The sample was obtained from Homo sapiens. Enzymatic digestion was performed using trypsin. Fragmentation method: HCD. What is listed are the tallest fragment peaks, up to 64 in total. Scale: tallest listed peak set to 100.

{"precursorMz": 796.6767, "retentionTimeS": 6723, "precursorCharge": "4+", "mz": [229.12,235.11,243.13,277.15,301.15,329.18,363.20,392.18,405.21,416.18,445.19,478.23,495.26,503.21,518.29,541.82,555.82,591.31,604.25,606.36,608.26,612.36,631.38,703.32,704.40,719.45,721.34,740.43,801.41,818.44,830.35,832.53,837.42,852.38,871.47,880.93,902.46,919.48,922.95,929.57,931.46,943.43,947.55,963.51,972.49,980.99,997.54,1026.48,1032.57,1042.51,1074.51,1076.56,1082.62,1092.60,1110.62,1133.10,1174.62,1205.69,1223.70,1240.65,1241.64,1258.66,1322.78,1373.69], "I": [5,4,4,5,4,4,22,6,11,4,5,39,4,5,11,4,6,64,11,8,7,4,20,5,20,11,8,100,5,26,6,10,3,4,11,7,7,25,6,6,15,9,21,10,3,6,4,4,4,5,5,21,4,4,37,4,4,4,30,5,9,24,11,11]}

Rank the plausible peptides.
1) ELLLHLIDYLVTSDGKDPEITNLIN[Deamidated]STR: high

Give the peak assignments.
229.12 [int(ID)] | 243.13 [b2] | 277.15 [int(YL)] | 301.15 [int(DGK)] | 329.18 [int(ITN)] | 363.20 [y3] | 392.18 [int(IDY)] | 416.18 [int(DGKD)] | 478.23 [y4] | 555.82 [b9^2] | 591.31 [y5] | 606.36 [b5] | 612.36 [b10^2] | 704.40 [y6] | 719.45 [b6] | 801.41 [y7-NH3] | 818.44 [y7] | 832.53 [b7] | 837.42 [y15^2] | 880.93 [y16^2] | 902.46 [y8-NH3] | 919.48 [y8] | 922.95 [y17-NH3^2] | 931.46 [y17^2] | 947.55 [b8] | 963.51 [b17^2] | 980.99 [y18^2] | 1032.57 [y9] | 1076.56 [b19^2] | 1082.62 [a9] | 1092.60 [b9-H2O] | 1110.62 [b9] | 1133.10 [b20^2] | 1174.62 [b21-H2O^2] | 1205.69 [b10-H2O] | 1223.70 [b10] | 1240.65 [b22^2] | 1241.64 [y11-NH3] | 1258.66 [y11] | 1322.78 [b11] | 1373.69 [y12]

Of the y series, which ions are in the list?
y3, y4, y5, y6, y7, y8, y9, y11, y12, y15, y16, y17 and y18.

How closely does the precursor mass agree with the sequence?
Theoretical m/z = 796.6750, thus error = +2.1 ppm.